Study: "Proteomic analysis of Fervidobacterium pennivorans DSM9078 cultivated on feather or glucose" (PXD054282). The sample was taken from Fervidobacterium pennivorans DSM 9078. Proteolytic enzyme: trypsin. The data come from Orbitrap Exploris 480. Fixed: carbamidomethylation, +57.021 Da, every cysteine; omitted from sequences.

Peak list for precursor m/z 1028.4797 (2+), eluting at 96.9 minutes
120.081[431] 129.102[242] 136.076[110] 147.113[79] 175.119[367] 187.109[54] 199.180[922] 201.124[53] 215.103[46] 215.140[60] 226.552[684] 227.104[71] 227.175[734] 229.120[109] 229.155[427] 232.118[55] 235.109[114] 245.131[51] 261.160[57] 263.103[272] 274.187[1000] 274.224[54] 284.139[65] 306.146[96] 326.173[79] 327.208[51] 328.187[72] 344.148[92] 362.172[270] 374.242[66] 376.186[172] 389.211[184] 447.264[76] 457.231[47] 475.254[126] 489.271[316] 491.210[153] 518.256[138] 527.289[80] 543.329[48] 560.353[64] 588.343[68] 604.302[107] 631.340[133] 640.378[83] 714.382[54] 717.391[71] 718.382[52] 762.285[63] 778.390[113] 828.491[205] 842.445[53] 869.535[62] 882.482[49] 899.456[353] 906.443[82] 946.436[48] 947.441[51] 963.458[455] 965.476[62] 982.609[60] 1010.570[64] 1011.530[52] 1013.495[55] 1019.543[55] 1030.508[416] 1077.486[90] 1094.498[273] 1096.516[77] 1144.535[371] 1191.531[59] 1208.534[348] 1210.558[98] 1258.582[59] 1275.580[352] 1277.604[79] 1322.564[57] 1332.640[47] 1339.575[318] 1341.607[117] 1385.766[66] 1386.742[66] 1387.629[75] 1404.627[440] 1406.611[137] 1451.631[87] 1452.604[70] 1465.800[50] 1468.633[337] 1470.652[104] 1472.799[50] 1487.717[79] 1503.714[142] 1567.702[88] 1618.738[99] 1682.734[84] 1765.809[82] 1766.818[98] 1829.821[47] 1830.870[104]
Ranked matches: {"LIFDVEMNMGQM(+15.99)LEDVR": 0.99}
Chemical formula: C87H142N22O29S3
Calculated mass: 2054.9475 Da
Precursor mass error: -1.3 ppm
Cleavages seen: 15 of 16
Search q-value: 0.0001
Protein match: 2-oxoacid:ferredoxin oxidoreductase, alpha subunit (Ferpe_0349, H9UAE7)
Protein positions: 302-318
Species: Fervidobacterium pennivorans
Marked peaks:
120.081	immonium F
175.119	y1
187.109	internal DV-CO
199.180	a2
201.124	internal VE-CO
215.103	internal DV
227.175	b2
229.120	internal VE
235.109	internal FD-CO
261.160	internal IF
263.103	internal FD
274.187	y2
344.148	internal DVE
362.172	internal FDV
374.242	b3
376.186	internal IFD
389.211	y3
457.231	internal LEDV
475.254	internal IFDV
489.271	b4
518.256	y4
588.343	b5
631.340	y5
714.382	y6-CH4SO
717.391	b6
778.390	y6
899.456	y8-CH4SO
906.443	y7
946.436	y8-NH3
947.441	y8-NH3 M+1
963.458	y8
1077.486	y9-NH3
1094.498	y9
1144.535	y10-CH4SO
1191.531	y10-NH3
1208.534	y10
1275.580	y11-CH4SO
1322.564	y11-NH3
1339.575	y11
1404.627	y12-CH4SO
1468.633	y12
1567.702	y13
1682.734	y14
1829.821	y15